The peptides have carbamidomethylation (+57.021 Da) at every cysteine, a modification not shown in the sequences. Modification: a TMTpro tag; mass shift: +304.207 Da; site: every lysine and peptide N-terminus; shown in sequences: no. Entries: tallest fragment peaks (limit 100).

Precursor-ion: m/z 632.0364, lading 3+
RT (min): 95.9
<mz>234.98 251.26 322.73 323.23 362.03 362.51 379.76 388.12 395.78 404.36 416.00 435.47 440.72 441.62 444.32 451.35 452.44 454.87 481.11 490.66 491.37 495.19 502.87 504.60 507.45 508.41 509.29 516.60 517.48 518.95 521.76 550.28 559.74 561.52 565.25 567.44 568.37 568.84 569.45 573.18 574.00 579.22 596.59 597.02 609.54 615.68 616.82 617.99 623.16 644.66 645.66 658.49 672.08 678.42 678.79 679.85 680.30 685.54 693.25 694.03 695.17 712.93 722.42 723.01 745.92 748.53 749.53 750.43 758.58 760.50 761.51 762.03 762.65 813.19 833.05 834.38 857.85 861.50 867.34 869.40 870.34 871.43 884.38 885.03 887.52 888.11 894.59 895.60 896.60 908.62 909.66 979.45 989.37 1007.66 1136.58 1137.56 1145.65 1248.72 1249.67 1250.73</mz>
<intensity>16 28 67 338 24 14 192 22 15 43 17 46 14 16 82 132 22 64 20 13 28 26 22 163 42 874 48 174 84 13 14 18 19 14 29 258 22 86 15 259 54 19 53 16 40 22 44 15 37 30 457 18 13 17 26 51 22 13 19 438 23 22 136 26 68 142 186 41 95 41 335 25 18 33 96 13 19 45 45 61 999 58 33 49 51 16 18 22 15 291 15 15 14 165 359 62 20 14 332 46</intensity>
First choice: VLEDFVEIHGK - 0.99
Molecular formula: C75[13C]14H142N16[15N]4O24; Calculated monoisotopic mass: 1893.0857 Da; Precursor mass error: +0.9 ppm; Backbone bonds with an ion: 9 of 10; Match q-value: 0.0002; Organism: Mus musculus; Observed mass: 1893.087 Da; Order not shown by the fragments: L2-E3
Interpreted peaks: 323.23 = y3++, 379.76 = y4++, 404.36 = b1, 444.32 = y5++, 451.35 = y1, 452.44 = y1 isotope, 454.87 = b5++, 491.37 = y2-NH3, 504.60 = b6++, 508.41 = y2, 509.29 = y2 isotope, 567.44 = y7++, 568.84 = b7++, 645.66 = y3, 694.03 = b9++, 722.42 = b10++, 745.92 = y10++, 758.58 = y4, 761.51 = b4, 887.52 = y5, 908.62 = b5, 909.66 = b5 isotope, 1007.66 = b6, 1136.58 = b7, 1137.56 = b7 isotope, 1248.72 = y8, 1249.67 = b8, 1250.73 = b8 isotope

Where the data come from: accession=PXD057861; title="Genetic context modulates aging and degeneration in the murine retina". Sample species: Mus musculus. Sample details: material: retina; mixed conditions: nine mouse strains at 4, 12 and 18 months, both sexes, plus pooled carrier channel. enzyme=trypsin. Spectra were acquired by CID fragmentation; the instrument was Orbitrap Eclipse. The fragment scans are low resolution (about ±0.5 m/z).